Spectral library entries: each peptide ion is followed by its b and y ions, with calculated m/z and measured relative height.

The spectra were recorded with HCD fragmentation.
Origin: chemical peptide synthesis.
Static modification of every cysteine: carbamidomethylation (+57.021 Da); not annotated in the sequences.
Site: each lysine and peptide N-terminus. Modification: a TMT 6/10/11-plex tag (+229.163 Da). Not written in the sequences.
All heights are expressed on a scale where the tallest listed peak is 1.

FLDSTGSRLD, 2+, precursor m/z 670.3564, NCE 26
247.129   0.060 (y2)
377.239   0.140 (b1)
490.323   0.080 (b2)
547.296   0.590 (b8²⁺)
603.838   0.640 (b9²⁺)
605.350   0.980 (b3)
648.331   0.160 (y6)
692.382   0.060 (b4)
735.363   1.000 (y7)
793.429   0.080 (b5)
850.390   0.120 (y8)
937.483   0.050 (b7)
963.474   0.140 (y9)

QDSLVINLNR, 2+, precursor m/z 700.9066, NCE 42
175.119   0.860 (y1)
289.162   0.130 (y2)
358.229   0.250 (b1)
402.246   0.130 (y3)
473.256   0.530 (b2)
516.289   0.110 (y4)
560.288   0.610 (b3)
629.373   0.120 (y5)
673.372   1.000 (b4)
728.441   0.060 (y6)
772.440   0.740 (b5)
841.525   0.060 (y7)
885.524   0.190 (b6)
928.557   0.450 (y8)
999.567   0.130 (b7)
1043.584   0.140 (y9)

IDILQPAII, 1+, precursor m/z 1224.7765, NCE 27
343.254   0.030 (b1)
413.276   0.040 (y4)
458.281   0.120 (b2)
541.334   0.020 (y5)
571.365   0.130 (b3)
684.449   0.270 (b4)
812.508   1.000 (b5)
909.561   0.030 (b6)
980.598   0.130 (b7)
1093.682   0.240 (b8)

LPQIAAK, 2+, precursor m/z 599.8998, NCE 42
343.254   1.000 (b1)
376.276   0.340 (y1)
428.776   0.040 (y6²⁺)
440.307   0.030 (b2)
447.313   0.340 (y2)
518.350   0.500 (y3)
568.366   0.130 (b3)
631.434   0.410 (y4)
681.450   0.070 (b4)
752.487   0.050 (b5)
759.493   0.130 (y5)
823.524   0.030 (b6)
856.545   0.930 (y6)

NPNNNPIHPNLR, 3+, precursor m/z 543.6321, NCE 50
175.119   0.280 (y1)
288.203   0.050 (y2)
344.213   1.000 (b1)
402.246   0.040 (y3)
441.266   0.070 (b2)
499.299   0.550 (y4)
555.309   0.280 (b3)
636.358   0.220 (y5)
669.352   0.230 (b4)
749.442   0.050 (y6)
783.395   0.200 (b5)
846.494   0.070 (y7)
880.447   0.020 (b6)

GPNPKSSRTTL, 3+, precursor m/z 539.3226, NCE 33
132.102   0.208 (y1)
233.150   0.364 (y2)
287.192   0.403 (b1)
476.803   1.000 (b5²⁺)
498.287   0.779 (b3)
520.319   0.649 (b6²⁺)
559.840   0.779 (y8²⁺)
563.835   0.455 (b7²⁺)
664.362   0.299 (y6)
665.388   0.662 (y10²⁺)

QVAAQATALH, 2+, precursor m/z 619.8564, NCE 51
156.077   1.000 (y1)
269.161   0.060 (y2)
340.198   0.010 (y3)
358.229   0.610 (b1)
457.297   0.480 (b2)
528.334   0.590 (b3)
599.371   0.360 (b4)
727.430   0.200 (b5)
798.467   0.060 (b6)
899.515   0.010 (b7)

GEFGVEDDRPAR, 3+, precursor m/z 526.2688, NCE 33
175.119   0.110 (y1)
250.159   0.450 (y4²⁺)
307.672   1.000 (y5²⁺)
343.209   0.160 (y3)
365.186   0.110 (y6²⁺)
416.234   0.110 (b2)
499.310   0.030 (y4)
507.752   0.030 (y9²⁺)
563.303   0.060 (b3)
581.286   0.080 (y10²⁺)
614.337   0.020 (y5)
617.799   0.070 (b9²⁺)
620.324   0.290 (b4)
645.807   0.030 (y11²⁺)
701.844   0.110 (b11²⁺)
719.393   0.130 (b5)
848.435   0.070 (b6)
963.462   0.380 (b7)
1078.489   0.110 (b8)

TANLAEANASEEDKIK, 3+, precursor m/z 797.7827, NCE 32
331.218   0.200 (b1)
376.276   0.400 (y1)
402.255   0.160 (b2)
423.812   1.000 (y3²⁺)
481.326   0.140 (y4²⁺)
489.360   0.140 (y2)
516.298   0.290 (b3)
545.847   0.180 (y5²⁺)
610.369   0.060 (y6²⁺)
629.382   0.300 (b4)
653.885   0.110 (y7²⁺)
700.419   0.240 (b5)
746.425   0.120 (y9²⁺)
781.943   0.190 (y10²⁺)
829.462   0.290 (b6)
846.464   0.080 (y11²⁺)
846.618   0.120 (y3)
881.983   0.180 (y12²⁺)
900.499   0.120 (b7)
938.525   0.100 (y13²⁺)
951.994   0.130 (b14²⁺)
961.645   0.060 (y4)
995.547   0.120 (y14²⁺)
1008.536   0.100 (b15²⁺)
1014.542   0.100 (b8)
1031.065   0.100 (y15²⁺)
1085.579   0.070 (b9)
1090.687   0.060 (y5)
1172.611   0.030 (b10)
1219.730   0.050 (y6)
1301.653   0.030 (b11)
1306.762   0.090 (y7)
1377.799   0.040 (y8)
1430.696   0.020 (b12)
1491.842   0.040 (y9)
1545.723   0.140 (b13)
1562.879   0.030 (y10)
1691.922   0.020 (y11)

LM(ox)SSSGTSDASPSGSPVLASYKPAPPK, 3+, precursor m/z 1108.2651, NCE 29
343.254   0.150 (b1)
376.276   0.250 (y1)
473.328   0.150 (y2)
490.290   0.050 (b2)
548.368   0.160 (y6²⁺)
570.381   1.000 (y3)
629.900   0.120 (y7²⁺)
641.418   0.070 (y4)
664.354   0.060 (b4)
673.416   0.210 (y8²⁺)
708.934   0.140 (y9²⁺)
738.471   0.880 (y5)
751.386   0.080 (b5)
765.476   0.080 (y10²⁺)
808.407   0.040 (b6)
863.537   0.300 (y12²⁺)
907.053   0.060 (y13²⁺)
909.455   0.070 (b7)
935.564   0.070 (y14²⁺)
996.487   0.040 (b8)
1027.606   0.340 (y16²⁺)
1071.122   0.080 (y17²⁺)
1095.729   0.190 (y6)
1106.641   0.230 (y18²⁺)
1111.514   0.240 (b9)
1182.551   0.100 (b10)
1207.670   0.060 (y20²⁺)
1258.792   0.090 (y7)
1269.583   0.390 (b11)
1286.705   0.040 (y22²⁺)
1293.162   0.370 (b22²⁺)
1345.824   0.250 (y8)
1377.207   0.130 (b24²⁺)
1416.861   0.160 (y9)
1417.253   0.050 (y25²⁺)
1453.668   0.040 (b13)
1510.689   0.030 (b14)
1529.946   0.060 (y10)
1597.721   0.100 (b15)
1726.067   0.070 (y12)